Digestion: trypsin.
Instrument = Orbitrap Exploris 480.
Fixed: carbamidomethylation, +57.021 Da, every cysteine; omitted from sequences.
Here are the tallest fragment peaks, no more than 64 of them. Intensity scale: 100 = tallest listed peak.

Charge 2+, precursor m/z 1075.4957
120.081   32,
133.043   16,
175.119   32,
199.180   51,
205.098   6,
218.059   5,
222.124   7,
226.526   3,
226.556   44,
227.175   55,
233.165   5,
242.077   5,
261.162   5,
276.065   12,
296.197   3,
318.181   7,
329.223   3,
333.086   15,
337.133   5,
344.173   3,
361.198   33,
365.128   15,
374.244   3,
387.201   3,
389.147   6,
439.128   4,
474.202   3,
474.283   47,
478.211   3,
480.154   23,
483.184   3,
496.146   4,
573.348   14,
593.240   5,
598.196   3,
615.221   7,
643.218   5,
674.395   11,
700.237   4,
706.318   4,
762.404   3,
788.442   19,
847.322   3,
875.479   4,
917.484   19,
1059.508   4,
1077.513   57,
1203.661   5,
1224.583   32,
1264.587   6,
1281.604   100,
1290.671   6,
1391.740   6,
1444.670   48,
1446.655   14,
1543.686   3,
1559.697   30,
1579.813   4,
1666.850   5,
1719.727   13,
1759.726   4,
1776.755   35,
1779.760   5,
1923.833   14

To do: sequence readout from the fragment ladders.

Precursor: m/z 1075.4957; charge: 2+; neutral mass: 2148.977 Da.

Starting from water plus a proton (19.018), the y series reads from the C-terminus:
y1 175.119: +156.101 = R
y2 361.198: +186.079 = W
y3 474.283: +113.085 = L/I
y4 573.348: +99.065 = V
y5 674.395: +101.047 = T
y6 788.442: +114.047 = N
y7 917.484: +129.042 = E
y8 1077.513: +160.029 = C(+57.02)
y9 1224.583: +147.070 = F
y10 1281.604: +57.021 = G
y11 1444.670: +163.066 = Y
y12 1559.697: +115.027 = D
y13 1719.727: +160.030 = C(+57.02)
y14 1776.755: +57.028 = G
The last y ion falls 373.23 short of MH+, which corresponds to a gap that this step does not resolve

Stepping through the b ions from the N-terminus, beginning from a proton (1.007):
b2 227.175: +226.168 = a mass that would fit L/I + L/I
b3 374.244: +147.069 = F
b(n) 706.318: +332.074 = a gap that this step does not resolve

These singly charged ions give only part of the sequence: <gap 226.168>FGCDYGFCENTVLWR. Leu and Ile weigh the same, so both are written L.

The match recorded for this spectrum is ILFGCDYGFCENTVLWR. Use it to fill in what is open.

The gap of 226.168 is IL, calculated 226.168.
Its calculated mass is 2148.976 Da, and the precursor gives 2148.977.

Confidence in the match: 99%
Identified fragments:
120.081: imm(F)
133.043: imm(C(cam))
175.119: y1
199.180: a2
205.098: internal FG
218.059: internal GC
227.175: b2
233.165: internal LF-CO
261.162: internal LF
276.065: internal CD
318.181: internal LFG
333.086: internal GCD
344.173: y2-NH3
361.198: y2
365.128: internal FGC
374.244: b3
439.128: internal CDY
474.283: y3
478.211: internal LFGC
480.154: internal FGCD
483.184: internal DYGF
573.348: y4
674.395: y5
706.318: b6
788.442: y6
917.484: y7
1059.508: y8-H2O
1077.513: y8
1224.583: y9
1264.587: y10-NH3
1281.604: y10
1444.670: y11
1559.697: y12
1719.727: y13
1759.726: y14-NH3
1776.755: y14